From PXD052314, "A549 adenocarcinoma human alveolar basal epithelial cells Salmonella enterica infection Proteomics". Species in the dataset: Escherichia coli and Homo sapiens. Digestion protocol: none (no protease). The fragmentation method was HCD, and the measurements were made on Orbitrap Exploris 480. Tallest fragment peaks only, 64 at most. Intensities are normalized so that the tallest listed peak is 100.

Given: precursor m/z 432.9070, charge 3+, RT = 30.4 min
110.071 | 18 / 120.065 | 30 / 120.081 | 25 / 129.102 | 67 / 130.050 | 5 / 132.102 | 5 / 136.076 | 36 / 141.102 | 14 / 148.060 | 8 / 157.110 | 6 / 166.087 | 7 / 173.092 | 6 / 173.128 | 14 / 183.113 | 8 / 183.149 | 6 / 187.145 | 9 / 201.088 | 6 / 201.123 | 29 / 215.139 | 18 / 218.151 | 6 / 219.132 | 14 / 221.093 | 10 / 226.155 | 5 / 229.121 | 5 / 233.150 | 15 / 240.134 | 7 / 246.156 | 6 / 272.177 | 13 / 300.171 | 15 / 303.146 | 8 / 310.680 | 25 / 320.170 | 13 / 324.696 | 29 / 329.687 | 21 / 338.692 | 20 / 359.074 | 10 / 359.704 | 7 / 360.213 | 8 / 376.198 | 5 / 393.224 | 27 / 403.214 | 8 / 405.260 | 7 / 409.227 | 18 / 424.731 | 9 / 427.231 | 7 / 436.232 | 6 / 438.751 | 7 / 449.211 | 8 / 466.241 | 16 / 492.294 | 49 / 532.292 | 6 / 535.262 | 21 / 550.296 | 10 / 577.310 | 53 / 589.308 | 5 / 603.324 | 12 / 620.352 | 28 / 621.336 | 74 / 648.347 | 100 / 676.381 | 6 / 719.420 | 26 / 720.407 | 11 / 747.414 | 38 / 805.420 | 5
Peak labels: {"y2 +RA": 246.156, "y3 +F": 393.224, "y4 +V": 492.294, "y5 +E": 621.336, "y6 +V": 720.407, "b2 +YR": 320.170, "b3 +E": 449.211, "b4 +K": 577.310, "b5 +V": 676.381, "b5^2": 338.692, "b6 +E": 805.420, "b6^2": 403.214, "y3-NH3": 376.198, "y5-H2O": 603.324, "b2-NH3": 303.146, "b5-H2O^2": 329.687, "precursor-NH3^3": 427.231, "int EVFR": 532.292, "imm. F": 120.081, "imm. Y": 136.076}
Suggested sequence: YREKVEVFRA
Confidence: 0.99
Elemental formula: C59H93N17O16 | Precursor mass error: +0.4 ppm | Intensity explained: 36% | Backbone bonds with an ion: 7 of 9 | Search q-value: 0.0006 | Protein match: Intraflagellar transport protein 27 homolog (IFT27, Q9BW83) | Protein positions: 175-184 | Organism: Homo sapiens | Observed mass: 1295.699 Da